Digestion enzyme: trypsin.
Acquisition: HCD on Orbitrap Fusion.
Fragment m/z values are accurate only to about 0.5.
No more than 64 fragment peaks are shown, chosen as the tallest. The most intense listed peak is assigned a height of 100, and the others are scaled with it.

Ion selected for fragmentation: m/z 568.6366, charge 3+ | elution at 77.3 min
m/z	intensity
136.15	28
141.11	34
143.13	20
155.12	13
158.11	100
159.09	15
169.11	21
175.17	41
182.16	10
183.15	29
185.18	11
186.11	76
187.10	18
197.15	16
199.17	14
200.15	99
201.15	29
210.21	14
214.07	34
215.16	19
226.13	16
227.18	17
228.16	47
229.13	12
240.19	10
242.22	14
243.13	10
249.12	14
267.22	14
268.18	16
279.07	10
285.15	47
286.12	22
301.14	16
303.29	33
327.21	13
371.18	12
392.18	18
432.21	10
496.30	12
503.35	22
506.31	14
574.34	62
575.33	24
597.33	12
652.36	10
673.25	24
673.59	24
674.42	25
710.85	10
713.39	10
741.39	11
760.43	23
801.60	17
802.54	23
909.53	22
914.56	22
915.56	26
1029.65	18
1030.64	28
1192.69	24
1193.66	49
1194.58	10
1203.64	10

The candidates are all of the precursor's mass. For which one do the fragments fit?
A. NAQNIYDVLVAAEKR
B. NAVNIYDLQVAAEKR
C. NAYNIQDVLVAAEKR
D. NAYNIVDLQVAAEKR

Best fit: B
Count the b and y ions that match: 7 for A, 13 for B, 7 for C and 10 for D.

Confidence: 99%
Peak labels: 175.17 y1+, 303.29 y2+, 432.21 y3+, 503.35 y4+, 574.34 y5+, 801.60 y7+, 914.56 y8+, 1029.65 y9+, 1192.69 y10+, 186.11 b2+, 285.15 b3+, 200.15 b4++, 169.11 b2-NH3+, 267.22 b3-H2O+, 158.11 a2+, 268.18 b3-NH3+ or y7+++, 136.15 immonium Y, 575.33 y5+ 13C